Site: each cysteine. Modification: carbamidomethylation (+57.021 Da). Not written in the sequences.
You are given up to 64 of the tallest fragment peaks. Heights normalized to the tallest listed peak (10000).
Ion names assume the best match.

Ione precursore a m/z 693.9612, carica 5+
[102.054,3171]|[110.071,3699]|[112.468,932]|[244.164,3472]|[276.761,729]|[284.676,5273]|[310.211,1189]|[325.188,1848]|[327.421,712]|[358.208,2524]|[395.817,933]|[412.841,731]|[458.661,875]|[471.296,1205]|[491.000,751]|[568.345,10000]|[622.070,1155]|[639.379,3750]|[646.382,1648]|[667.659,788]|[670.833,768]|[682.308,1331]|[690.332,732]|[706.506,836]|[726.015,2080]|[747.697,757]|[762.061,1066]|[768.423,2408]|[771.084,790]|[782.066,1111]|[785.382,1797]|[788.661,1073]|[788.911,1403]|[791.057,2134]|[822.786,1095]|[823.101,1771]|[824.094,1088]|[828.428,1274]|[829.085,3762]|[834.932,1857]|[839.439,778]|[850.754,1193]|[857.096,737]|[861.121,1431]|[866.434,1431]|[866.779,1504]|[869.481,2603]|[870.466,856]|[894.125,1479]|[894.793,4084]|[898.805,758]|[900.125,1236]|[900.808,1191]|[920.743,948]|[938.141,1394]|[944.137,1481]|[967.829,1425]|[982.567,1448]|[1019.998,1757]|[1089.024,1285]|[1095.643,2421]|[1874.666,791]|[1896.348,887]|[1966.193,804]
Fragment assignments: 244.164: y2; 358.208: y3; 471.296: y4; 568.345: y5; 284.676: y5^2; 639.379: y6; 768.423: y7; 869.481: y8; 982.567: y9; 1095.643: y10; 834.932: b13^2; 791.057: b19^3; 866.434: b21^3; 900.125: b22^3; 325.188: PLN internal; 102.054: imm E; 110.071: imm H
Peptide: IWHHTFYN(deam)ELRVAPEEHPILLTEAPLNPK
Assignment confidence: 0.85
Not ruled out: none in contention
Monoisotopic mass: 3464.7881 Da
Mass error: -5.3 ppm
Backbone bonds with an ion: 10 of 28
Observed mass: 3464.770 Da

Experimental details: Origin (species): Homo sapiens. Proteins were proteolysed with trypsin. Fragmentation technique: HCD.